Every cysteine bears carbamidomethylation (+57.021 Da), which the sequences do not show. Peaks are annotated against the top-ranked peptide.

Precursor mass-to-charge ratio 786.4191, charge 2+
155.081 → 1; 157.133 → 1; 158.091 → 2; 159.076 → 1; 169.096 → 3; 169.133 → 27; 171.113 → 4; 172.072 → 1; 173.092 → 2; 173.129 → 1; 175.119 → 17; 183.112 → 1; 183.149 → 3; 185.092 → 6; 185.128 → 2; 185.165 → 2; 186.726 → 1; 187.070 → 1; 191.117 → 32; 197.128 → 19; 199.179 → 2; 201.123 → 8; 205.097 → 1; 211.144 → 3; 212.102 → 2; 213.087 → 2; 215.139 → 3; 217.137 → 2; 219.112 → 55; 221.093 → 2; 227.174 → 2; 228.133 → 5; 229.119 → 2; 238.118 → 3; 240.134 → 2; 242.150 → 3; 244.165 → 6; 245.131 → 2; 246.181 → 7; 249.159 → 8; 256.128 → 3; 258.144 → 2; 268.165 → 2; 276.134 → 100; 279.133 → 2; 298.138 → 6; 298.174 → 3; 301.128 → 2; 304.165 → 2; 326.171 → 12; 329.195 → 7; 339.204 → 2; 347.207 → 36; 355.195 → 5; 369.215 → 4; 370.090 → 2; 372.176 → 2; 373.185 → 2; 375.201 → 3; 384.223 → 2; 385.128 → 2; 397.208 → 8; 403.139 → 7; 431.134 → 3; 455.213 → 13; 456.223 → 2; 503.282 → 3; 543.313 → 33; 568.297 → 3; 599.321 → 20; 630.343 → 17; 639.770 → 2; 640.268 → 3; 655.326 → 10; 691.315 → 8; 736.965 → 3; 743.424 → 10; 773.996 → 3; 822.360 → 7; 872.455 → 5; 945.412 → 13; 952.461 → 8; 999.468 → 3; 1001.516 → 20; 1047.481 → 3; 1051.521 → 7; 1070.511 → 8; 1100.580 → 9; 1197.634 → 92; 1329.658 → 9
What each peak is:
246.181 → y2
543.313 → y5
630.343 → y6
743.424 → y7
1001.516 → y9
1100.580 → y10
599.321 → y11^2+
219.112 → b2
276.134 → b3
375.201 → b4
191.117 → a2
347.207 → a4
169.096 → internal PA
169.133 → internal VP-28
173.129 → internal LS-28
183.112 → internal LS-18
185.092 → internal SP
197.128 → internal VP
201.123 → internal LS
205.097 → internal FG
229.119 → internal VE
238.118 → internal SPA-18
256.128 → internal SPA
298.138 → internal PAE
298.174 → internal LSP
304.165 → internal FGV
326.171 → internal PVE
369.215 → internal LSPA
372.176 → internal EEL
397.208 → internal PAEV
455.213 → internal PVEE
568.297 → internal PVEEL
655.326 → internal PVEELS
Peptide: AFGVPVEELSPAEVK
How sure: near certain, 99%
Formula: C72H114N16O23; Calculated mass: 1570.8243 Da; Mass error: -0.4 ppm; Matched intensity: 62%; Cleavages seen: 9 of 14; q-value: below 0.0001; Protein match: FAD dependent oxidoreductase/aminomethyl transferase (SPO3396, Q5LN16); Residues: 114-128; Organism: Ruegeria pomeroyi; Neutral mass: 1570.824 Da

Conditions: Species in the dataset: Alteromonas macleodii and Ruegeria pomeroyi DSS-3. Sample details: strain: DSS-3; material: cells; medium: acetate. Proteins were subjected to digestion with trypsin. These spectra were measured on Orbitrap Fusion.